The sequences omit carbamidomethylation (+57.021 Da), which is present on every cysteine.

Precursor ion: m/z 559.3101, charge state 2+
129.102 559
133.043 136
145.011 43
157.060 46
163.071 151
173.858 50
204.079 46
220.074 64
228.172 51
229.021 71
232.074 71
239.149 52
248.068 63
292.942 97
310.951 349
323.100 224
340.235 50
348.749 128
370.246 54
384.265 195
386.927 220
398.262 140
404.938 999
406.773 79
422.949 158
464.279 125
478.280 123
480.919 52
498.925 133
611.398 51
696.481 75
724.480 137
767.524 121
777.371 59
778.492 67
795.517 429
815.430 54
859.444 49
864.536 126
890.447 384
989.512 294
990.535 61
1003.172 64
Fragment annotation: y2 +SG at 163.071; y3 +C at 323.100; y7 at 777.371; y8 +I at 890.447; y9 +V at 989.512; b2 +KV at 228.172; b5 +IRN at 611.398; b6 +I at 724.480; b7 +A at 795.517; b7++ at 398.262; b8++ +C at 478.280; b7-NH3 at 778.492; a6 at 696.481; a7 at 767.524; Imm-C(cam) at 133.043
Sequence: KVIRNIACSG
Probability correct: 0.99
Elemental formula: C46H84N16O14S
Matched intensity: 38%
Cleavages seen: 7 of 9
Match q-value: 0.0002
Protein's organism: Homo sapiens
Order taken from the database: R4-N5, S9-G10

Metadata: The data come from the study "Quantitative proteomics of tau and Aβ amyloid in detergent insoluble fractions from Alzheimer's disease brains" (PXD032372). The sample was sourced from Homo sapiens. Recorded for this sample: material: frontal cortex; clinical group: Alzheimer's disease. The protein sample was treated with Lys-N for digestion. Instrument = Orbitrap Eclipse; fragmentation = HCD.